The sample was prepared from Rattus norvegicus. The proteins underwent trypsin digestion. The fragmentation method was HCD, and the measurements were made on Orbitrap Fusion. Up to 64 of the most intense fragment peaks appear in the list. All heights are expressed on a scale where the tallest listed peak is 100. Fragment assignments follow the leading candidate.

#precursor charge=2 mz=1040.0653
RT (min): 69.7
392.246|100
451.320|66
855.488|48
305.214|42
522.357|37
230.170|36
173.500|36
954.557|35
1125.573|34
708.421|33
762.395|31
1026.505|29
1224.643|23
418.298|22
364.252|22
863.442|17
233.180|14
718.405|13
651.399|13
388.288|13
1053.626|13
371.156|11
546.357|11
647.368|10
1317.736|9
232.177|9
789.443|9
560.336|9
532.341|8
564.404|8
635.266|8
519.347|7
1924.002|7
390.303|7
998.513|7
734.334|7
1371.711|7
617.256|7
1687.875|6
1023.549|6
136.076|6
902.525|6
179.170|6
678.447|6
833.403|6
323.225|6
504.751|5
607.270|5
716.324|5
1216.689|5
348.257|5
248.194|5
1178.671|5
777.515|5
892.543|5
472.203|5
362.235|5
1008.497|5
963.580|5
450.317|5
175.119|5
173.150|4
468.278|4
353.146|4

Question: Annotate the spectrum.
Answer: imm(Y) (136.076); whole tag (305.214); a1 (364.252); internal PASD (371.156); b1 (392.246); y1 (451.320); internal PASDT (472.203); y2 (522.357); a3 (532.341); b3 (560.336); internal PASDTY (635.266); b4 (647.368); y3 (651.399); y4 (708.421); b5 (762.395); y5 (855.488); b6 (863.442); y6 (954.557); a7 (998.513); b7-18 (1008.497); b7 (1026.505); y7 (1053.626); b8 (1125.573); y8 (1216.689); b9 (1224.643); y9 (1317.736); b10 (1371.711); y13 (1687.875)

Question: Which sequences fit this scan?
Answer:
1) [+304.2071]-SPASDTYVVFGEAK[+304.2071]: 0.99

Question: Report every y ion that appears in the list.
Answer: y1, y2, y3, y4, y5, y6, y7, y8, y9 and y13.

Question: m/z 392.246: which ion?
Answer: It is b1 at m/z 392.246: the first residue (S), charge 1+.

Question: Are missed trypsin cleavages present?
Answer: None were missed.